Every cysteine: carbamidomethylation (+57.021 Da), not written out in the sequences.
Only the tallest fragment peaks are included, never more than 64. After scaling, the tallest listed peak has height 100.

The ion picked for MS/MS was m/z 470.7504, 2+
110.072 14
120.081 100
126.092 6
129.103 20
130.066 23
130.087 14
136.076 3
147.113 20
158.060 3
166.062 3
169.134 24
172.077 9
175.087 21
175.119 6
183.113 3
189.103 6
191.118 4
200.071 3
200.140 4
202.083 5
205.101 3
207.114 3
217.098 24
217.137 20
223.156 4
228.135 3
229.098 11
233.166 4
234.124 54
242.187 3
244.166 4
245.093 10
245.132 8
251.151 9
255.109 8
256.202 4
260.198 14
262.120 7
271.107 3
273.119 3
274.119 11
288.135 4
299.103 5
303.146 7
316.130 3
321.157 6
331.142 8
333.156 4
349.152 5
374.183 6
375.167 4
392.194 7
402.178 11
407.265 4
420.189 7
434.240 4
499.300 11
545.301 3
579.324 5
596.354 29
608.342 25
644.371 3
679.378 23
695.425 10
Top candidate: NFAGGSFIK (99%)
PTMs: none | Monoisotopic mass: 939.4814 Da | Precursor error: +5.1 ppm | Explained intensity: 45% | Bonds covered: 5 of 8 | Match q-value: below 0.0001 | From protein: TldD/PmbA family protein (FUT82_12645, A0A0B7GX77) | Location: 268-276 | Measured neutral mass: 939.486 Da | Order not shown by the fragments: N1-F2, G4-S6
Ion assignments: imm F = 120.08, y1-H2O+ = 129.10, y1-NH3+ = 130.09, y1+ = 147.11, int(GGS) = 202.08, a2+ = 234.12, y2-H2O+ = 242.19, b2-NH3+ = 245.09, y2+ = 260.20, b2+ = 262.12, int(AGGS) = 273.12, b3-NH3+ = 316.13, b3+ = 333.16, int(GGSF) = 349.15, y3+ = 407.27, y6+ = 608.34, y7+ = 679.38

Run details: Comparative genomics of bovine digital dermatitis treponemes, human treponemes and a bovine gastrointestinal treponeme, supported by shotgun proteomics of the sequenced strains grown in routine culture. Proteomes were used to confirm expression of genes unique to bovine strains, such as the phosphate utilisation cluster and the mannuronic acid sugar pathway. Sample conditions: material: cell pellet. Enzymatic digestion was performed using trypsin. Measured on Q Exactive.